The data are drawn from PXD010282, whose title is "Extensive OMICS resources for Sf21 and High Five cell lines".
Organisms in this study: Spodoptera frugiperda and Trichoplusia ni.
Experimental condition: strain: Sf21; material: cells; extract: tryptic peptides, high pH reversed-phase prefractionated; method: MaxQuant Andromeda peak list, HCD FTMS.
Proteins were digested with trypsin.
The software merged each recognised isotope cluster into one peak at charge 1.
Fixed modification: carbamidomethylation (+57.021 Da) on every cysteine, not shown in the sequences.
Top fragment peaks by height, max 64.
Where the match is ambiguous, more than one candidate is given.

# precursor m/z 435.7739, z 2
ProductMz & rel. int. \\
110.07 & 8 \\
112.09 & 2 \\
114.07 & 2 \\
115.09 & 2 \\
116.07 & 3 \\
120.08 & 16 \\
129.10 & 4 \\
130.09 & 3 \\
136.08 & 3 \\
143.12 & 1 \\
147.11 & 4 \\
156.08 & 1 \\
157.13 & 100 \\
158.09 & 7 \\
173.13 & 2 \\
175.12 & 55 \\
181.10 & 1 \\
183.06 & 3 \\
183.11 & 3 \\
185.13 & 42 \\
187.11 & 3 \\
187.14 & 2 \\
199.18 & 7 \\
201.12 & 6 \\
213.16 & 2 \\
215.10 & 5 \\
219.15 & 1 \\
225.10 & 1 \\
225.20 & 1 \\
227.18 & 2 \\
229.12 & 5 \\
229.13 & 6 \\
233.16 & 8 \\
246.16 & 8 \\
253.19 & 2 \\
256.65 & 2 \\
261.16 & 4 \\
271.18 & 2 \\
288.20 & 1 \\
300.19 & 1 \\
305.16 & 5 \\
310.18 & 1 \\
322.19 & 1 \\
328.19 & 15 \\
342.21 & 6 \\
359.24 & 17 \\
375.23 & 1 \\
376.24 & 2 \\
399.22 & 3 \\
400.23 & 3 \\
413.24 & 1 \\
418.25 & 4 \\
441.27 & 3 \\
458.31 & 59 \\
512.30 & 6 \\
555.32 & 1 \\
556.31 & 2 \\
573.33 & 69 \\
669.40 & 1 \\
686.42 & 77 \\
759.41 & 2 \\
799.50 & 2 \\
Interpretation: ALLDVIAR
Conf.: 0.99
PTMs: none | Formula: C39H71N11O11 | Monoisotopic mass: 869.5335 Da | Bond coverage: 7 of 7 | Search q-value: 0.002 | Precursor neutral mass: 869.533 Da
Annotated peaks:
y1 +R: 175.12
y2 +A: 246.16
y3 +I: 359.24
y4 +V: 458.31
y5 +D: 573.33
y6 +L: 686.42
y7 +L: 799.50
b2 +AL: 185.13
b4 +LD: 413.24
y1-17: 158.09
y2-17: 229.13
y3-17: 342.21
y5-18: 555.32
y5-17: 556.31
y6-17: 669.40
a2: 157.13
DV-28 internal: 187.11
LL-28 internal: 199.18
LD-28 internal: 201.12
VI internal: 213.16
DV internal: 215.10
LL internal: 227.18
LD internal: 229.12
LDV internal: 328.19
DVIA internal: 399.22
LLDV internal: 441.27
immonium R-17: 112.09